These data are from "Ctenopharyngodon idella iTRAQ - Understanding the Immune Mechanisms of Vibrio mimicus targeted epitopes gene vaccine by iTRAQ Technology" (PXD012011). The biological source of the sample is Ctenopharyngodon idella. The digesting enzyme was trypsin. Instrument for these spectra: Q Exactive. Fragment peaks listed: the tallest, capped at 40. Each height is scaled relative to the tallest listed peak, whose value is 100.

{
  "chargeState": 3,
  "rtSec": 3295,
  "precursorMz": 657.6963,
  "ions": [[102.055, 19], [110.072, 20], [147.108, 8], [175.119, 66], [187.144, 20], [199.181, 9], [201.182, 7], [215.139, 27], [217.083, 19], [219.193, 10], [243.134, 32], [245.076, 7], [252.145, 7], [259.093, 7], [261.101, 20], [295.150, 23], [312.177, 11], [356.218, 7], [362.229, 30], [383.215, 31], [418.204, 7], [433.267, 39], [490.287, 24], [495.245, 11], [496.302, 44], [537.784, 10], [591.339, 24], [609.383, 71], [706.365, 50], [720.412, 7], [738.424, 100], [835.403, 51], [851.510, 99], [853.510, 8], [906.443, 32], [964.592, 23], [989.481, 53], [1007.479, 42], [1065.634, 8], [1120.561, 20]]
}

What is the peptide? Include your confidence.
(+304.21)-GAGTN(+0.98)EATIIEILAHR
Reliability: high

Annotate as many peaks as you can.
102.055,imm(E)
110.072,imm(H)
175.119,y1
187.144,int(TI-CO)
215.139,int(TI)
217.083,int(TN(+0.98))
243.134,int(IE)
245.076,int(N(+0.98)E)
295.150,y2-NH3
312.177,y2
356.218,int(IIE)
362.229,b1
383.215,y3
433.267,b2
490.287,b3
496.302,y4
591.339,b4
609.383,y5
706.365,b5
720.412,y6-H2O
738.424,y6
835.403,b6
851.510,y7
906.443,b7
964.592,y8
989.481,b8-H2O
1007.479,b8
1065.634,y9
1120.561,b9

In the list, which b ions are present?
b1, b2, b3, b4, b5, b6, b7, b8 and b9.

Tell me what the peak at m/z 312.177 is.
Identity of m/z 312.177: y2 - the last 2 residues (HR), charge 1+.

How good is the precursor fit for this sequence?
The deviation from the calculated m/z of 657.6986 is -3.5 ppm.

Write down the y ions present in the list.
y1, y2, y3, y4, y5, y6, y7, y8 and y9.